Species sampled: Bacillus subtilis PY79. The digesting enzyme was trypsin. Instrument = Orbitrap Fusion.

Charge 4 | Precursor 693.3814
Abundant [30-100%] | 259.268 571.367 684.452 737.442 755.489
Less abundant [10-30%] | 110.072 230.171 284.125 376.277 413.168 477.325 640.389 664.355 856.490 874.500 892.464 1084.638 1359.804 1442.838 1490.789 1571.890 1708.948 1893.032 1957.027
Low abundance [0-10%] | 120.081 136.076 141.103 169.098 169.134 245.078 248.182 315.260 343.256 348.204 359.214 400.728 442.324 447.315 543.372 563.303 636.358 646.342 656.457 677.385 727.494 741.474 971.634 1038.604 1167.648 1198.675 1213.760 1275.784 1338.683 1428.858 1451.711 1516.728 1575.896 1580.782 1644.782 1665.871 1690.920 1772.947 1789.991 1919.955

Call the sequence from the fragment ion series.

The precursor, m/z 693.3814 with charge state 4+, has neutral mass 2769.496 Da.

The y series goes from the C-terminus, and its starting value is water plus a proton (19.018):
y1 376.277: +357.259 = K(+229.16)
y2 477.325: +101.048 = T
y3 640.389: +163.064 = Y
y4 737.442: +97.053 = P
y5 874.500: +137.058 = H
y7 1084.638: +210.138 = a gap that may be L/I + P (this step gives no order)
y8 1198.675: +114.037 = N
y10 1490.789: +292.114 = a gap that may be E + Y (this step gives no order)
Between the last y ion and the whole peptide (MH+): 1279.71 = an unread stretch

For the b series, read from the N-terminus and start from a proton (1.007):
b1 343.256: +342.249 = L/I with the terminal +229.16
b2 442.324: +99.068 = V
b3 571.367: +129.043 = E
b4 684.452: +113.085 = L/I
b5 755.489: +71.037 = A
b? 1038.604: +283.115 = a gap that may be P + W (this step gives no order)
b? 1167.648: +129.044 = E

Across the two ladders, b 1167.648 to the complement of y 1490.789: 113.07 = L/I

Partial sequence: (+229.16)-LVELA<gap 283.115>EL<gap 292.114>N<gap 210.138>HPYTK(+229.16). L = Leu or Ile.

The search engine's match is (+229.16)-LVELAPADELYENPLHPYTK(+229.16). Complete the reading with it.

283.115: PAD, 283.117 by calculation
292.114: YE, 292.106 by calculation
210.138: PL, 210.137 by calculation
Whole peptide: calculated 2769.499 Da, measured 2769.496.

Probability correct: 99%
Annotation: 110.072 -> H immonium, 136.076 -> Y immonium, 141.103 -> int(AP-CO), 169.098 -> int(AP), 230.171 -> tag ion, 245.078 -> int(DE), 284.125 -> int(PAD), 315.260 -> a1, 343.256 -> b1, 348.204 -> int(PLH), 376.277 -> y1, 413.168 -> int(PADE), 442.324 -> b2, 477.325 -> y2, 543.372 -> a3, 571.367 -> b3, 640.389 -> y3, 656.457 -> a4, 684.452 -> b4, 727.494 -> a5, 737.442 -> y4, 755.489 -> b5, 856.490 -> y5-H2O, 874.500 -> y5, 1038.604 -> b8, 1084.638 -> y7, 1167.648 -> b9, 1198.675 -> y8, 1490.789 -> y10